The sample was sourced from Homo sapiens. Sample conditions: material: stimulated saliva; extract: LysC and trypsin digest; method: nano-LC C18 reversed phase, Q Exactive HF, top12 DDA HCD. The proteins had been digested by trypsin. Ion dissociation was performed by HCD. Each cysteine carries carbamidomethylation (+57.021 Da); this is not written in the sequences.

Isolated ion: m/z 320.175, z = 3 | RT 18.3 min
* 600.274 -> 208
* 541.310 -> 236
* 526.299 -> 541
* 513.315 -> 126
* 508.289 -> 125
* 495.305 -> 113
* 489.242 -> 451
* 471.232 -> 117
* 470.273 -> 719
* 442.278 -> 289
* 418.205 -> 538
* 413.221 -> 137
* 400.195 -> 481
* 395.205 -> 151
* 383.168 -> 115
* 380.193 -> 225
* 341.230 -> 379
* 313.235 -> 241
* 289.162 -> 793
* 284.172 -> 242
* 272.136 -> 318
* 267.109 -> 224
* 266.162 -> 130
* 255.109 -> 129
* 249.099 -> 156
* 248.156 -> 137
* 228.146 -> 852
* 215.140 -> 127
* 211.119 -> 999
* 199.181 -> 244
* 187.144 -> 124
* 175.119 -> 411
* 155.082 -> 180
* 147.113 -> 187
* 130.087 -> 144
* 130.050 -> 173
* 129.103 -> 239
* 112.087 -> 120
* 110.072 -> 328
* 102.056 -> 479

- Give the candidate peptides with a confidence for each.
  1) ARIEAENR (confidence 99%)

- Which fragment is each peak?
  102.056 imm(E), 112.087 imm(R-NH3), 175.119 y1, 211.119 b2-NH3, 228.146 b2, 272.136 y2-NH3, 289.162 y2, 313.235 a3, 341.230 b3, 400.195 y3-H2O, 418.205 y3, 442.278 a4, 470.273 b4, 471.232 y4-H2O, 489.242 y4, 513.315 a5, 541.310 b5, 600.274 y5-H2O

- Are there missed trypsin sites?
  1, after R2.

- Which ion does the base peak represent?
  m/z 211.119: b2-NH3, the first 2 residues (AR), charge 1+ after loss of ammonia.

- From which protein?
  Plectin (PLEC, Q15149), residues 2382 to 2389.

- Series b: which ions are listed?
  b2, b3, b4 and b5.